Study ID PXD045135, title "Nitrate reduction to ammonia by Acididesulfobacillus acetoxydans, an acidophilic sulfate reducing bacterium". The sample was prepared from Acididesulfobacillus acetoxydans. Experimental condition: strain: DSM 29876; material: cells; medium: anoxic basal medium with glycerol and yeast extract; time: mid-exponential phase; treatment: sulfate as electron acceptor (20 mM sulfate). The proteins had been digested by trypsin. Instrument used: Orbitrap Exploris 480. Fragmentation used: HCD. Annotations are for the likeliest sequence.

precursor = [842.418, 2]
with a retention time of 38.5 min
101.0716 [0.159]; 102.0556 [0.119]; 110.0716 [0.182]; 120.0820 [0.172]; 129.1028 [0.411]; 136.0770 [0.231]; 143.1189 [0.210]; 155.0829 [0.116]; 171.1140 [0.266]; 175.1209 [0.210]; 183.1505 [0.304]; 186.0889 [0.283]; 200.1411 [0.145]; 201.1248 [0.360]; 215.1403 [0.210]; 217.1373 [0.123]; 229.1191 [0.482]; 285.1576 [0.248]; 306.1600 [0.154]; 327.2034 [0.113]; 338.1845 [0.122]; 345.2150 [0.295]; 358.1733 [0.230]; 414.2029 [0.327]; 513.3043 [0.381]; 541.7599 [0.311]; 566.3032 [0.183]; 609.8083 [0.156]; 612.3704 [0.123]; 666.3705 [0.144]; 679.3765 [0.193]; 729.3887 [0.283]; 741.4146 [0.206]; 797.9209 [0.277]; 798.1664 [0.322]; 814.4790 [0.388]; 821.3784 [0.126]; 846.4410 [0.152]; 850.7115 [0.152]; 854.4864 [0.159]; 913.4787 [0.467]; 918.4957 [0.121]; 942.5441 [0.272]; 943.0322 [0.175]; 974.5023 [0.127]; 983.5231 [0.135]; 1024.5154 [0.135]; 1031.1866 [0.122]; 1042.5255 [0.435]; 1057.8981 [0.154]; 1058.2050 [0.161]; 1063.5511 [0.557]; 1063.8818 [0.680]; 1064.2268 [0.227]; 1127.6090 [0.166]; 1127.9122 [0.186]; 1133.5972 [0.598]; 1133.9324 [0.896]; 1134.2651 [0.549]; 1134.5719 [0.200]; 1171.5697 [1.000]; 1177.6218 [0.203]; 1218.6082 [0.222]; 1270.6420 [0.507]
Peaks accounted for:
y1 +R	175.1209
y2 +Y	338.1845
y4 +EV	566.3032
y5 +L	679.3765
y7 +AY	913.4787
y8 +E	1042.5255
y9 +E	1171.5697
y10 +V	1270.6420
b2 +DL	229.1191
b4 +GQ	414.2029
y8-H2O	1024.5154
a2	201.1248
GQV internal	285.1576
Q immonium	101.0716
E immonium	102.0556
Y immonium	136.0770
Peptide call: DLGQVEEAYLEVYR (0.99)
Modifications: none; Elemental formula: C75H114N18O26; Theoretical neutral mass: 1682.8152 Da; Source protein: Phosphoribosylaminoimidazole-succinocarboxamide synthase (purC, A0A8S0W7N9); Protein positions: 217-230; Observed mass: 1682.821 Da